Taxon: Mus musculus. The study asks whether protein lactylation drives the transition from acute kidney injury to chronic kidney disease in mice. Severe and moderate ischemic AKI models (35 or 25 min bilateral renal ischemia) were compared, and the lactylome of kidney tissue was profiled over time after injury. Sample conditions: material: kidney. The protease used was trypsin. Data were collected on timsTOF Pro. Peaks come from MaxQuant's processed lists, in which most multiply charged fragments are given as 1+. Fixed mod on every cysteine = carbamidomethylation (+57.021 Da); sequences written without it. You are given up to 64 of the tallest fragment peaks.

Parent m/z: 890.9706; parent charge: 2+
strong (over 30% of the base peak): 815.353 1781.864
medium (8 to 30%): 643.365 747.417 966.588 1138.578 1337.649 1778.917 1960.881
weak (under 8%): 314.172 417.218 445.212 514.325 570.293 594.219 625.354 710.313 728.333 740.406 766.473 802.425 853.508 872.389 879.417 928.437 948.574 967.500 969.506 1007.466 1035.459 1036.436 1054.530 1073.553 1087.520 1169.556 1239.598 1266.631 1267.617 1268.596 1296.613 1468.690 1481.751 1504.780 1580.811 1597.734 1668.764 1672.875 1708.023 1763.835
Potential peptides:
1. TVVK(+86.04)EPLLPPDDDTR, high
PTMs: hydroxyisobutyrylation on K4 | Elemental formula: C78H129N19O28 | Precursor mass error: +0.7 ppm | Bonds covered: 6 of 14 | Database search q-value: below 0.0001
Annotated peaks: {"514.325": "b4", "625.354": "b5-H2O", "643.365": "b5", "815.353": "y7", "853.508": "b7", "928.437": "y8", "948.574": "b8-H2O", "966.588": "b8", "1138.578": "y10", "1267.617": "y11", "1481.751": "y12", "1580.811": "y13"}